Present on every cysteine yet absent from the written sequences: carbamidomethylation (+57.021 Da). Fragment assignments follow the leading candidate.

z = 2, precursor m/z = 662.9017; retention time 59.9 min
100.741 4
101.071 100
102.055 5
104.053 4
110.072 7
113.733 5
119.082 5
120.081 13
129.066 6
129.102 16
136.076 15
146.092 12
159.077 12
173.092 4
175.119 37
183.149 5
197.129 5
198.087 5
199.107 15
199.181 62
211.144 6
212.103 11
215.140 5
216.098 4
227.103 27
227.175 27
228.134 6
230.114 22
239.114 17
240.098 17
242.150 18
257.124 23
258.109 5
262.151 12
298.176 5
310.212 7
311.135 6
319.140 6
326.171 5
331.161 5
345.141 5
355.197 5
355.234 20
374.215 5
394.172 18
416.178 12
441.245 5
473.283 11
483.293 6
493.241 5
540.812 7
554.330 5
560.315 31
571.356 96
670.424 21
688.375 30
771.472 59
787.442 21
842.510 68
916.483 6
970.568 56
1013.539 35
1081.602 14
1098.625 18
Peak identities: 175.119: y1, 262.151: y2, 571.356: y5, 670.424: y6, 771.472: y7, 842.510: y8, 970.568: y9, 1098.625: y10, 227.175: b2, 355.234: b3, 483.293: b4, 554.330: b5, 1081.602: y10-NH3, 540.812: y10-H2O++, 199.181: a2, 173.092: internal AT, 183.149: internal PL-CO, 197.129: internal VP, 211.144: internal PL, 242.150: internal LQ, 257.124: internal QQ, 298.176: internal TVP, 310.212: internal VPL, 441.245: internal LQQA, 101.071: imm. Q
Hits:
- ILQQATVPLVSR (confidence 0.99)
PTMs: none; Formula: C59H105N17O17; Monoisotopic mass: 1323.7874 Da; Mass error: +1.1 ppm; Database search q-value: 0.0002; Neutral mass: 1323.789 Da

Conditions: Protease: trypsin. The mass spectrometer used for acquisition was Q Exactive.